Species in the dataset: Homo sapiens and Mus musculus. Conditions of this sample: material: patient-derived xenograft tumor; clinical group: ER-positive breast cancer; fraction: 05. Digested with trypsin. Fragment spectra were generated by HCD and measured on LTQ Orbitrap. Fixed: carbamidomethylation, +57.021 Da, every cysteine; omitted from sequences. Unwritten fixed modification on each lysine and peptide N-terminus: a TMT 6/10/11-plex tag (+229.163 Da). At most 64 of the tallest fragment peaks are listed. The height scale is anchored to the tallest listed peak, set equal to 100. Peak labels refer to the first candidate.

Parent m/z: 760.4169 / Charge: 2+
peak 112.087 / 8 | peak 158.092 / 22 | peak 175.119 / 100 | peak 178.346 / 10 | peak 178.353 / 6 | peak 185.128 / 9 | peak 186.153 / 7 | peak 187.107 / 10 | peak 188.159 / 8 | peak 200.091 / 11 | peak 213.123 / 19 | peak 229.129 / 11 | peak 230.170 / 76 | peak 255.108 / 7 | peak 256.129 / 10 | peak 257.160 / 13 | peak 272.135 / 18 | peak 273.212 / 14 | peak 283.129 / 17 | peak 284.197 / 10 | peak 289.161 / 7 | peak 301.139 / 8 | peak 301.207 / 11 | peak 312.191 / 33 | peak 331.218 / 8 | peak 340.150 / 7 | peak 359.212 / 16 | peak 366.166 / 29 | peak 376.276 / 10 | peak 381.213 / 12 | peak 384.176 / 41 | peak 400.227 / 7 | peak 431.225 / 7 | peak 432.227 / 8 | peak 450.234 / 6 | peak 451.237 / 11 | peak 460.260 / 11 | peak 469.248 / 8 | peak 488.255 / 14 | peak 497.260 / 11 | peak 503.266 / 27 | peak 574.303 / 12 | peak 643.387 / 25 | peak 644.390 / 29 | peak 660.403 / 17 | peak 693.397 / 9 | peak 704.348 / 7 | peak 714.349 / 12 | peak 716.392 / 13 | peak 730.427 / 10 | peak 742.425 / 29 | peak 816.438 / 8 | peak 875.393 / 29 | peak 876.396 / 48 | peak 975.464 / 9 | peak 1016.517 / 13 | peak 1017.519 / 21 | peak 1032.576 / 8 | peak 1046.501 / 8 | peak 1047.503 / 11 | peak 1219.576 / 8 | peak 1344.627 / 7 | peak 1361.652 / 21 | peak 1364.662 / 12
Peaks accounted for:
* 376.28 = y1 +K
* 693.40 = y4 +STE
* 1032.58 = y7 +PEI
* 359.21 = b1 +E
* 488.26 = b2 +E
* 714.35 = b4 +PE
* 331.22 = a1
* 460.26 = a2
* 230.17 = cleaved tag
Likeliest peptide: EEPEISTEK (85%)
Mods: only the fixed ones | Molecular formula: C60[13C]8H112N12[15N]2O24 | Theoretical neutral mass: 1518.8183 Da | Mass error: +0.6 ppm | Cleavages seen: 5 of 8 | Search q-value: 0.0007 | Species: Homo sapiens | Measured neutral mass: 1518.819 Da | Stretches of unproven order: P3-E4, S6-E8
Another precursor seems to contribute: ASDAEGDVAALNR, 2+, precursor 759.39. Ions: y1 175.12, y2 289.16, b3 503.27, b4 574.30, y6 643.39, b7 875.39